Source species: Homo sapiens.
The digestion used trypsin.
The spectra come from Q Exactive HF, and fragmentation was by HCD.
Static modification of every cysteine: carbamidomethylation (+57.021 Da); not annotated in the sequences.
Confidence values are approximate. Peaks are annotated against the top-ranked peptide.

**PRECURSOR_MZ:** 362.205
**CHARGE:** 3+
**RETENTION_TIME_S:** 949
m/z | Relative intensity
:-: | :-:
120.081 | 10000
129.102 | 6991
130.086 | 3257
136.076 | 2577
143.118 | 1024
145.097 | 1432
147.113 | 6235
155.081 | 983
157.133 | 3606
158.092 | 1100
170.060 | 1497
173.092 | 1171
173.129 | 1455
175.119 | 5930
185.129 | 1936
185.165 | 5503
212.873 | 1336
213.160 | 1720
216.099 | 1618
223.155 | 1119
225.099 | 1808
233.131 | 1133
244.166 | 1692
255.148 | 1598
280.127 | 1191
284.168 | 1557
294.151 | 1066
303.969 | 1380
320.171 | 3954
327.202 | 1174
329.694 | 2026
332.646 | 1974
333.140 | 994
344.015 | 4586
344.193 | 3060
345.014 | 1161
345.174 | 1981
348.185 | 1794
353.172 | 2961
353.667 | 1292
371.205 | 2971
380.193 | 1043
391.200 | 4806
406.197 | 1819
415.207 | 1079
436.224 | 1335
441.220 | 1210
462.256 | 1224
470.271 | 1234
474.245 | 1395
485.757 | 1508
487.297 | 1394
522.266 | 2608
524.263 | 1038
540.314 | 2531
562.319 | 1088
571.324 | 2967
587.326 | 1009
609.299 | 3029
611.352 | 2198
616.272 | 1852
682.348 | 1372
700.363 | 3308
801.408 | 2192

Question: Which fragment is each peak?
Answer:
147.113: y1 +K
284.168: y2 +H
371.205: y3 +S
470.271: y4 +V
571.324: y5 +T
700.363: y6 +E
801.408: y7 +T
213.160: b2 +VL
129.102: y1-18
130.086: y1-17
682.348: y6-18
185.165: a2

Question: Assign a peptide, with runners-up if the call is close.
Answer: {"VLATETVSHK": 0.99}

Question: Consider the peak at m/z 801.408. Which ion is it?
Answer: The ion y7 gives the peak at m/z 801.408; it corresponds to the last 7 residues (TETVSHK), charge 1+.

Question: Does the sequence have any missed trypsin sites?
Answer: There are none.

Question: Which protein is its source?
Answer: RNA ligase 1 (RLIG1, Q8N999), residues 34 to 43.